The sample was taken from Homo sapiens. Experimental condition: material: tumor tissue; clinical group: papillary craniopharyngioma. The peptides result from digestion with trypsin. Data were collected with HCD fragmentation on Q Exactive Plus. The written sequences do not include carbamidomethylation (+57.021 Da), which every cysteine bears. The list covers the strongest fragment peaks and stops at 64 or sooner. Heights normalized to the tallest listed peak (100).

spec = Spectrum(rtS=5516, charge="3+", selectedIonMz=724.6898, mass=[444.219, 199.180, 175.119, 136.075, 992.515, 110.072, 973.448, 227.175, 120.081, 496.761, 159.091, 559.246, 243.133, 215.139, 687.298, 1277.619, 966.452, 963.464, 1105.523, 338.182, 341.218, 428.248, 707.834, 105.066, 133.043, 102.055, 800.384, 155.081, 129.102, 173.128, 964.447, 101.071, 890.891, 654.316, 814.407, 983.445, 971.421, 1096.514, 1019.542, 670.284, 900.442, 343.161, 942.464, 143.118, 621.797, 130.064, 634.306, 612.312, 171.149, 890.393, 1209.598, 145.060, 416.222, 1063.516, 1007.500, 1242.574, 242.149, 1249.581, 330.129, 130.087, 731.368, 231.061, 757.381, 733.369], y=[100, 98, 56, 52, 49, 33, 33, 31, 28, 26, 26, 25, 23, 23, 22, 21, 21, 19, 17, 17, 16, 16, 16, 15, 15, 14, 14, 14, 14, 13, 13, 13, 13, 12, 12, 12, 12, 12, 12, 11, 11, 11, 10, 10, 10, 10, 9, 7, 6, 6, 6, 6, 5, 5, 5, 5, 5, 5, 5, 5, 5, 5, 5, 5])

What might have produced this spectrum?
LISVDTEHSNIYLQN[Deamidated]GPDR (prob. 0.99)

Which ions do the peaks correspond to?
imm. Q (101.07); imm. E (102.06); imm. H (110.07); imm. Y (136.08); int. GP (155.08); y1 (175.12); a2 (199.18); b2 (227.18); int. LQ (242.15); y4 (444.22); y5 (559.25); y6-NH3 (670.28); y6 (687.30); y12++ (707.83); y7 (800.38); y8 (963.46); y17-H2O++ (964.45); y17++ (973.45); b10 (1096.51); b11 (1209.60); y11 (1277.62)

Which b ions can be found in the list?
b2, b10 and b11.

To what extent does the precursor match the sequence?
-0.9 ppm, based on a calculated m/z of 724.6904.

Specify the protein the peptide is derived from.
Ceruloplasmin (CP, P00450), residues 44 to 62.

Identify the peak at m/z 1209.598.
Peak m/z 1209.598 -> b11: the first 11 residues (LISVDTEHSNI), charge 1+.